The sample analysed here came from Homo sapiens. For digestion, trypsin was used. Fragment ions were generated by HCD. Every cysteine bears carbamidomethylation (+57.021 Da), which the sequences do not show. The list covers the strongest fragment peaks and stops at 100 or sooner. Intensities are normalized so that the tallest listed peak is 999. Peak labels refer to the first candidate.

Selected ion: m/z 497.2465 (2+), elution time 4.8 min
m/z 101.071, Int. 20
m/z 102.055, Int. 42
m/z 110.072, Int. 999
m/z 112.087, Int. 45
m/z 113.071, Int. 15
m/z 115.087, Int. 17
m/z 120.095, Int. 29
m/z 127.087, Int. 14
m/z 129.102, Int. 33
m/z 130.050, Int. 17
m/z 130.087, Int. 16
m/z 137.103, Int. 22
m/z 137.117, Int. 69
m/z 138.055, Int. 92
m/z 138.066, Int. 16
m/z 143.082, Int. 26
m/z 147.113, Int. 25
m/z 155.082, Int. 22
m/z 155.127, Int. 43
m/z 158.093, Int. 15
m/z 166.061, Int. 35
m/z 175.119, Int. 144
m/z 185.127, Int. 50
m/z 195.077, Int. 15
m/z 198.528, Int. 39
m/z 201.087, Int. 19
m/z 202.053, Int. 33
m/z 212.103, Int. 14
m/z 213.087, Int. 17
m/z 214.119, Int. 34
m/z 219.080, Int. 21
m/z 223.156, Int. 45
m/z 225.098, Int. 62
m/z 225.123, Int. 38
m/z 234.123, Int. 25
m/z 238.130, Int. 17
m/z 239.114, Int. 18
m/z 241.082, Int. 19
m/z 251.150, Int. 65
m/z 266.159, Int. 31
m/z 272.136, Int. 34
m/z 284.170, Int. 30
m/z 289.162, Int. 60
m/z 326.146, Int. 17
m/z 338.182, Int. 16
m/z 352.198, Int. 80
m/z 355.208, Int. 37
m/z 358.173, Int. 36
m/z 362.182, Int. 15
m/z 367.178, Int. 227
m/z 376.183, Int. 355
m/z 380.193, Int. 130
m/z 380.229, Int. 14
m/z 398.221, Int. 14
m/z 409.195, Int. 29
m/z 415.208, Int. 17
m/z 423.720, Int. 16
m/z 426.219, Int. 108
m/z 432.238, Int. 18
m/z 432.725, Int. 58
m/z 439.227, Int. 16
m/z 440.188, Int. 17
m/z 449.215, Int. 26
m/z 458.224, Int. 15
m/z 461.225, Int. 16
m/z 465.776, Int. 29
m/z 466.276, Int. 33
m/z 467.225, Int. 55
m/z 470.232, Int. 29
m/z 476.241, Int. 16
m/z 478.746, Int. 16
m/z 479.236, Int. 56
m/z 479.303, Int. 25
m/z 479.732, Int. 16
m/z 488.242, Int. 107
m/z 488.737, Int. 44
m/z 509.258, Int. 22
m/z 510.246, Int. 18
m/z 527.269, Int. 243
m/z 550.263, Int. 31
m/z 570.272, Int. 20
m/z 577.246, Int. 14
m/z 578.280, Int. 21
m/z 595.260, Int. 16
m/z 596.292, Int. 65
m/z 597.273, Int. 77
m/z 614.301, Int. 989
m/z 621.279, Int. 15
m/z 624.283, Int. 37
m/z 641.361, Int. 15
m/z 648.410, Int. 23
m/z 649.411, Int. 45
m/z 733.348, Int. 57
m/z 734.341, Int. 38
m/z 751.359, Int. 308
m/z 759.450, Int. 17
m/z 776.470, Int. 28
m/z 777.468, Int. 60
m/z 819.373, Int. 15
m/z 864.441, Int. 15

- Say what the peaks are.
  [(175.12, "y1"), (289.16, "y2"), (426.22, "y3"), (527.27, "y4"), (614.30, "y5"), (751.36, "y6"), (376.18, "y6²⁺"), (864.44, "y7"), (432.73, "y7²⁺"), (130.05, "b1"), (380.19, "b3"), (467.23, "b4"), (819.37, "b7"), (158.09, "y1-NH3"), (272.14, "y2-NH3"), (409.20, "y3-NH3"), (509.26, "y4-H2O"), (510.25, "y4-NH3"), (596.29, "y5-H2O"), (597.27, "y5-NH3"), (733.35, "y6-H2O"), (367.18, "y6-H2O²⁺"), (423.72, "y7-H2O²⁺"), (225.12, "b2-H2O"), (362.18, "b3-H2O"), (449.22, "b4-H2O"), (550.26, "b5-H2O"), (102.06, "a1"), (352.20, "a3"), (439.23, "a4"), (488.24, "parent-H2O²⁺"), (488.74, "parent-NH3²⁺"), (223.16, "internal LH-CO"), (225.10, "internal HS"), (239.11, "internal TH"), (251.15, "internal LH"), (326.15, "internal HST"), (338.18, "internal LHS"), (440.19, "internal STHN"), (110.07, "Imm-H"), (112.09, "Imm-R-NH3")]

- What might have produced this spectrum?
  #1 [Acetyl]-SLHSTHNR | secure

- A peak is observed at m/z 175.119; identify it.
  m/z 175.119, ion y1, the last residue (R), charge 1+.

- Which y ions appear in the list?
  y1, y2, y3, y4, y5, y6 and y7.

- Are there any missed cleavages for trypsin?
  Zero missed sites.